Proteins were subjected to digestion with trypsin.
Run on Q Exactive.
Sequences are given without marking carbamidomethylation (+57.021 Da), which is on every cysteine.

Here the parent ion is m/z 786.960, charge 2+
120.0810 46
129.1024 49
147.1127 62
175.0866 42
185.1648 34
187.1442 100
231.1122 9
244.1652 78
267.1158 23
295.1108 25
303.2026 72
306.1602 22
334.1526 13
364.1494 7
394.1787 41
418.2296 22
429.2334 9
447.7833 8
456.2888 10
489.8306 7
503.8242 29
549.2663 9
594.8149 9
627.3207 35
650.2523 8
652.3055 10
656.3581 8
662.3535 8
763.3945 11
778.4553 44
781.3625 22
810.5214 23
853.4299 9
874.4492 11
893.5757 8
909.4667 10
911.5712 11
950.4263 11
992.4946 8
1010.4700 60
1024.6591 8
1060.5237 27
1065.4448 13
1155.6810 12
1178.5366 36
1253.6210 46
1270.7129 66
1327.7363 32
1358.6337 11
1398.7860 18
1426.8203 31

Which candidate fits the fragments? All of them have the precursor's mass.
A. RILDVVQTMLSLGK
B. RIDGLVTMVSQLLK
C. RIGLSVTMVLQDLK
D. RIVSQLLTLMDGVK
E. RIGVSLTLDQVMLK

Answer: D (RIVSQLLTLMDGVK).

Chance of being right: 99%
Assigned peaks: 303.2026 y3; 1270.7129 b11; 147.1127 y1; 129.1024 y1-H2O; 778.4553 precursor-NH3++; 1327.7363 b12; 1426.8203 b13; 503.8242 b9-H2O++; 810.5214 b7; 418.2296 y4; 1398.7860 y13-H2O; 1155.6810 b10; 911.5712 b8; 763.3945 y7; 456.2888 b4; 549.2663 y5; 662.3535 y6; 1024.6591 b9